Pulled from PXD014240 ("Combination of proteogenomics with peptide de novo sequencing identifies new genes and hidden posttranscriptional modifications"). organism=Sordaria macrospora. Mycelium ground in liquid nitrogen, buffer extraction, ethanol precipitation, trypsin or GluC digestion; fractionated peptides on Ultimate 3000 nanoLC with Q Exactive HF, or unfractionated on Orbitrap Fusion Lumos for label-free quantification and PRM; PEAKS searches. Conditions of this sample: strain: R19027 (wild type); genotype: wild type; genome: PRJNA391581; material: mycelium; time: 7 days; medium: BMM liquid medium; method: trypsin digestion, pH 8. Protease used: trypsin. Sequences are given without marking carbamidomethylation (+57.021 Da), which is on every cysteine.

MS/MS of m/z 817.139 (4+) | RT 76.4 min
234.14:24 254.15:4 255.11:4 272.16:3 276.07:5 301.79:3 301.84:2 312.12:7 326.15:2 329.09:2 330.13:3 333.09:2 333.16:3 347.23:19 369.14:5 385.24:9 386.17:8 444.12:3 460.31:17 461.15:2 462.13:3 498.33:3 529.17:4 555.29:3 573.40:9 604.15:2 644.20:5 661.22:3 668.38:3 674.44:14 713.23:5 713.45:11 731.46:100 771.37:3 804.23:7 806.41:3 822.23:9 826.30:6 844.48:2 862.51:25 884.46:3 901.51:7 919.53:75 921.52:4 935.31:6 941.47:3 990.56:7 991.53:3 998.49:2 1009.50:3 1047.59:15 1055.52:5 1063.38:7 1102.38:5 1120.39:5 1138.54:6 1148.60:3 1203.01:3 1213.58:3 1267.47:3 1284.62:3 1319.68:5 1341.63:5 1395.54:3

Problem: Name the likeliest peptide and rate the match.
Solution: EAEGCDCLQGFQITHSLGGGTGAGMGTLLISK - 99%

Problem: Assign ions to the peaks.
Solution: y2 at 234.14 | int(GTL-H2O) at 254.15 | int(GTL) at 272.16 | int(CD) at 276.07 | b3-H2O at 312.12 | int(THS) at 326.15 | b3 at 330.13 | int(GCD) at 333.09 | int(QGF) at 333.16 | y3 at 347.23 | b4-H2O at 369.14 | int(GTLL) at 385.24 | y4 at 460.31 | int(EGCD) at 462.13 | b5-H2O at 529.17 | y5 at 573.40 | b6-H2O at 644.20 | y6 at 674.44 | y7-H2O at 713.45 | y7 at 731.46 | b7-H2O at 804.23 | b7 at 822.23 | y8 at 862.51 | y9-H2O at 901.51 | y9 at 919.53 | b8 at 935.31 | y10 at 990.56 | y21-NH3(2+) at 991.53 | y11 at 1047.59 | b9 at 1063.38 | b10-H2O at 1102.38 | b11 at 1267.47 | y15 at 1319.68 | b12 at 1395.54

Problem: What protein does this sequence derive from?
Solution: Tubulin beta chain (SMACR_00640, A0A8S8ZB69), residues 77 to 108; number of other genes with the same peptide: 1.

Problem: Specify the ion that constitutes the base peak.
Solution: Peak at m/z 731.46, assigned y7: the last 7 residues (GTLLISK), charge 1+.

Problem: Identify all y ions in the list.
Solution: y2, y3, y4, y5, y6, y7, y8, y9, y10, y11 and y15.

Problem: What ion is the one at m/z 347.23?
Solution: What appears at m/z 347.23 is y3, namely the last 3 residues (ISK), charge 1+.